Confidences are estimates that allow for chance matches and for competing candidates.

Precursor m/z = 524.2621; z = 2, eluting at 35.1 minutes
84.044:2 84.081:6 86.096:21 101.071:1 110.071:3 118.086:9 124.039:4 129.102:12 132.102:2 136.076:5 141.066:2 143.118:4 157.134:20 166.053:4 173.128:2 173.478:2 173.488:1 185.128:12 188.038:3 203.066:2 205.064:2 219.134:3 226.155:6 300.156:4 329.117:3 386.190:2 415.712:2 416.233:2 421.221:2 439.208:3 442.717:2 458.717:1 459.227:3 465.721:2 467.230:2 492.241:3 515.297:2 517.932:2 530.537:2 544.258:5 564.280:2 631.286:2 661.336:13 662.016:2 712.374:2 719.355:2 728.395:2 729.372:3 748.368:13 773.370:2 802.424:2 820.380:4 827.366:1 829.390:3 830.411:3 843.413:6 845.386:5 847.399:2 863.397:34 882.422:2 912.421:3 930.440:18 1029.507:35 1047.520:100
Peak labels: 118.086 is y1 +V, 219.134 is y2 +T, 564.280 is y6, 661.336 is y7 +P, 748.368 is y8 +S, 863.397 is y9 +D, 185.128 is b2 +AL, 300.156 is b3 +D, 829.390 is b9, 930.440 is b10 +T, 465.721 is b10^2, 845.386 is y9-H2O, 912.421 is b10-H2O, 157.134 is a2, 1047.520 is precursor, 544.258 is PKGCGT internal, 84.081 is immonium K-NH3, 86.096 is immonium L/I
Possible identities:
- ALDSPKGCGTV: 0.99
Calculated monoisotopic mass: 1046.5066 Da
Intensity explained: 64%
Protein: Large ribosomal subunit protein eL18 (RPL18, Q07020)

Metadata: This one is from Homo sapiens. Sample details: run type: fraction series; strain: SK-N-MC expressing HLA-A*02:01; material: cells; health: Ewing sarcoma; treatment: untreated; extract: HLA class I peptides (bb7.2 immunoprecipitation); fraction: 2. No protease was added before measurement. Instrument | Orbitrap Fusion.